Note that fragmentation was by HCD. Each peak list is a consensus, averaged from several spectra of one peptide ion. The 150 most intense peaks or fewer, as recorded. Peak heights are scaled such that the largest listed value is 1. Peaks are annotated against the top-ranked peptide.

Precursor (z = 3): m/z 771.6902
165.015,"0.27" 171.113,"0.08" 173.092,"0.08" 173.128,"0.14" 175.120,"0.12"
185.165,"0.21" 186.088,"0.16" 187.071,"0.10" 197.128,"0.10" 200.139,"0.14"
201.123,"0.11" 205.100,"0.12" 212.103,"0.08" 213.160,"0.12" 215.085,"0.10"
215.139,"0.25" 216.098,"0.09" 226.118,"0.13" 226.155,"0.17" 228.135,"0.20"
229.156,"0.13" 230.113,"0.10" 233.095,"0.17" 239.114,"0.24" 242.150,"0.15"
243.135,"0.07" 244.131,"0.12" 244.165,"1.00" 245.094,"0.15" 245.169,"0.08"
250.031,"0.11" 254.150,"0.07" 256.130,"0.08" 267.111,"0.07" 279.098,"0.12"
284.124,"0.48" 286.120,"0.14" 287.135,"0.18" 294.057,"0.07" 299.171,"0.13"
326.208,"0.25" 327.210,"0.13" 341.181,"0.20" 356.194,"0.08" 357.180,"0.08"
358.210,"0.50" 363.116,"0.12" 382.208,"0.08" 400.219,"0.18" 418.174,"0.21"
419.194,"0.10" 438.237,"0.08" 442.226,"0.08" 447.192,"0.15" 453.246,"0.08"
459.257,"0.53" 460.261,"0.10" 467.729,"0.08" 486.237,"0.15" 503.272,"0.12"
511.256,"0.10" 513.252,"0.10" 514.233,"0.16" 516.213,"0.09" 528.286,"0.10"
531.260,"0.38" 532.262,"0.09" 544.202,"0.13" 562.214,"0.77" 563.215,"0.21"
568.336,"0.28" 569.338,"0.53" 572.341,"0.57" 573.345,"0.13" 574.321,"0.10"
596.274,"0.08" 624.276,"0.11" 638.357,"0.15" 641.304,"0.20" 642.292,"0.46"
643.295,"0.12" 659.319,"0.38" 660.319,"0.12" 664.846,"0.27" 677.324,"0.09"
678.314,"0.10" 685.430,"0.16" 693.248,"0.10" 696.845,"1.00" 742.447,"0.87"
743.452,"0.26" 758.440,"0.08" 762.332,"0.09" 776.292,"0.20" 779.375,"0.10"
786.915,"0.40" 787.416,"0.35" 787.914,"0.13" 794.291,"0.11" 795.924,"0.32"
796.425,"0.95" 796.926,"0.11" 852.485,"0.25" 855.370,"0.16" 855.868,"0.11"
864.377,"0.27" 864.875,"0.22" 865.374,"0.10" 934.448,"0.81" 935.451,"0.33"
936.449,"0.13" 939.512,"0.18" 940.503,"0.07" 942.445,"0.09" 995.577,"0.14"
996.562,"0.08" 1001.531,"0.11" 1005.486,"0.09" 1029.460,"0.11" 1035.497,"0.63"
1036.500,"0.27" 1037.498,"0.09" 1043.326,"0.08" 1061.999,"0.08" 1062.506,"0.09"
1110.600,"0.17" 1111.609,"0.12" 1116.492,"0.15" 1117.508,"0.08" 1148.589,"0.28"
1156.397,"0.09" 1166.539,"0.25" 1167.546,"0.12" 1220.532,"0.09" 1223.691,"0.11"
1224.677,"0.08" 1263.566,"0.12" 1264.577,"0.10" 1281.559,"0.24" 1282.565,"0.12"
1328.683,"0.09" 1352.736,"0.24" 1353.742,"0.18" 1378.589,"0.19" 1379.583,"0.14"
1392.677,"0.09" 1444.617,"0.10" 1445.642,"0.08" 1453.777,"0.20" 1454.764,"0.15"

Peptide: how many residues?
Peptide length = 21 residues.

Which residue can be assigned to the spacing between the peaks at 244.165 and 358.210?
It works out to 114.045, which fits asparagine (N) (residue mass 114.043).

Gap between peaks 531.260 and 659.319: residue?
Spacing 128.059 -> glutamine (Q), residue mass 128.059.

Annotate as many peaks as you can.
mz,ion
244.165,y2 +PK
358.210,y3 +N
459.257,y4 +T
572.341,y5 +L
685.430,y6 +L
742.447,y7 +G
1005.486,y18++
233.095,b2 +MT
418.174,b4 +AN
531.260,b5 +L
659.319,b6 +Q
942.445,b9 +PGE
1220.532,b11 +YD
226.155,y2-H2O
341.181,y3-NH3
442.226,y4-NH3
596.274,y11-NH3++
677.324,y12-H2O++
215.085,b2-H2O
286.120,b3-H2O
513.252,b5-H2O
514.233,b5-NH3
641.304,b6-H2O
642.292,b6-NH3
205.100,a2
503.272,a5
284.124,int(PGE)
287.135,int(TAN)
299.171,int(ANL)
356.194,int(NLQ)
400.219,int(TANL)
447.192,int(PGEY)
453.246,int(NLQP)
562.214,int(PGEYD)
245.169,y2 isotope
460.261,y4 isotope
532.262,b5 isotope
563.215,int(PGEYD) isotope
573.345,y5 isotope
643.295,b6-NH3 isotope
660.319,b6 isotope
743.452,y7 isotope

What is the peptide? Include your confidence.
MTANLQPGEYDM(ox)TCGLLTNPK (99%)

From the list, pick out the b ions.
b2, b4, b5, b6, b9 and b11.

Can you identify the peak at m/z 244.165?
At m/z 244.165: y2, corresponding to the last 2 residues (PK), charge 1+.

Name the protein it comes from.
Iron uptake system component EfeO (efeO, P0AB24), residues 90 to 110.